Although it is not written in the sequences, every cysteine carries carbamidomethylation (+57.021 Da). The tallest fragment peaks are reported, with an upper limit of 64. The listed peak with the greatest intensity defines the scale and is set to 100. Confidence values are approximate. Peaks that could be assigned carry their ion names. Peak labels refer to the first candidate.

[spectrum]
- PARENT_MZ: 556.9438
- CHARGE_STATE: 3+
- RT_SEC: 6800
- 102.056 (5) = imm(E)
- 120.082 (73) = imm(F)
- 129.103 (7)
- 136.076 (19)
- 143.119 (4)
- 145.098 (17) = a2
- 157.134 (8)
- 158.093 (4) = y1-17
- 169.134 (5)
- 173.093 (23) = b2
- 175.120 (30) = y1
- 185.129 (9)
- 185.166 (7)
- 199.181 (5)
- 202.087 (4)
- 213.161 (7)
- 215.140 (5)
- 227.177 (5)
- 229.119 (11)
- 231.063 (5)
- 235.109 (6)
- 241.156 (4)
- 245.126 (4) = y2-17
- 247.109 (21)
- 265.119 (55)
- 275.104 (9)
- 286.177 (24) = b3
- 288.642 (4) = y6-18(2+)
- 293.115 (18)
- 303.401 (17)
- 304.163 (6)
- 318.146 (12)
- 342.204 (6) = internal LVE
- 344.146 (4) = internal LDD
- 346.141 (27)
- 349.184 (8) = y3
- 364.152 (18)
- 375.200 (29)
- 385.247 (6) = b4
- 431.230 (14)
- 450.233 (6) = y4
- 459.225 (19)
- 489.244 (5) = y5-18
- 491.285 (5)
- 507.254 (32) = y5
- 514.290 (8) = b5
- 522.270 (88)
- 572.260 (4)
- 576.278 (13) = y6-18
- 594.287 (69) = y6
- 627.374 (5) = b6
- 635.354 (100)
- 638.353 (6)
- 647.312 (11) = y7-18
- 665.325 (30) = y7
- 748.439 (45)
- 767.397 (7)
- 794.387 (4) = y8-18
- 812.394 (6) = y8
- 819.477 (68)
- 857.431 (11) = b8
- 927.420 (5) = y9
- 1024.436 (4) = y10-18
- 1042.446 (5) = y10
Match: TALVELDDFASGTSSR (prob. 99%)
Modified residues: none
Calculated monoisotopic mass: 1667.8002 Da
Matched intensity: 38%
Protein: Glycerol-3-phosphate dehydrogenase (Gpo1, Q7K569)
Location: 89-104
Taxon: Drosophila melanogaster
Order not fixed by the main ion series: T1-A2
Probably mixed in: EYALLFAER, charge 2, m/z 556.30; its peaks: b2 293.115, y2 304.163, b3 364.152, y3 375.200, y4 522.270, y5 635.354, y6 748.439, y7 819.477

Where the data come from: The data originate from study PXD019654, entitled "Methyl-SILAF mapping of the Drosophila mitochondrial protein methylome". The sample material stems from Drosophila melanogaster. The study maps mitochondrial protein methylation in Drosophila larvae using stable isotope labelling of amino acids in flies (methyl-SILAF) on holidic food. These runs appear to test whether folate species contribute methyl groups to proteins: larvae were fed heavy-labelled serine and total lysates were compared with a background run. The proteins had been digested by trypsin. For these spectra the fragmentation method was HCD.